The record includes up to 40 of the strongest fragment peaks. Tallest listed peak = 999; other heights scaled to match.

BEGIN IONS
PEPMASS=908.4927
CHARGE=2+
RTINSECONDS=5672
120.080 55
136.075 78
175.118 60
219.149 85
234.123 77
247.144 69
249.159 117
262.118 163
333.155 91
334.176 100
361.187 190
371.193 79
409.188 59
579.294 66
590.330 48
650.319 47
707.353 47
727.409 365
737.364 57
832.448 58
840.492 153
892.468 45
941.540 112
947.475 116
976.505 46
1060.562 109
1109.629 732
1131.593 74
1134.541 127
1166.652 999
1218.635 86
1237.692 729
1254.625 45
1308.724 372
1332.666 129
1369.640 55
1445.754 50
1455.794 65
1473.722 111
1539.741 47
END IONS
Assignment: VFNFAAGPATLPENVLR (secure, 99%)
Modified residues: none
Elemental formula: C84H130N22O23
Calculated mass: 1814.9679 Da
Precursor error: +1.6 ppm
Bonds covered: 10 of 16
Residues the ladder does not order: V1-F2, P8-A9, P12-L16
Matched peaks: 1166.652 is y11 | 1109.629 is y10 | 1237.692 is y12 | 1308.724 is y13 | 727.409 is y6 | 361.187 is b3 | 262.118 is int(FN) | 840.492 is y7 | 941.540 is y8 | 333.155 is int(NFA) | 219.149 is a2 | 234.123 is int(FN-CO) | 247.144 is b2 | 579.294 is b5 | 1455.794 is y14 | 175.118 is y1 | 409.188 is int(FNF) | 120.080 is Imm-F | 707.353 is b7
Probable second peptide in the scan: IEQLNSAIDEISSQLR, 2+, precursor 908.48. Ions: 371.193 is b3 | 832.448 is y7 | 947.475 is y8 | 1060.562 is y9 | 1131.593 is y10 | 1218.635 is y11 | 1332.666 is y12 | 1445.754 is y13

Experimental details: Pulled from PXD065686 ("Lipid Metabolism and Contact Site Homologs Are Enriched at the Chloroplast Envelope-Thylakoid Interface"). Source species: Lathyrus oleraceus. Sample conditions: material: chloroplast membrane fraction; extract: sucrose gradient membrane fraction, in-gel tryptic digest. Peptides were produced with trypsin as the protease. Acquisition was done on Orbitrap Eclipse.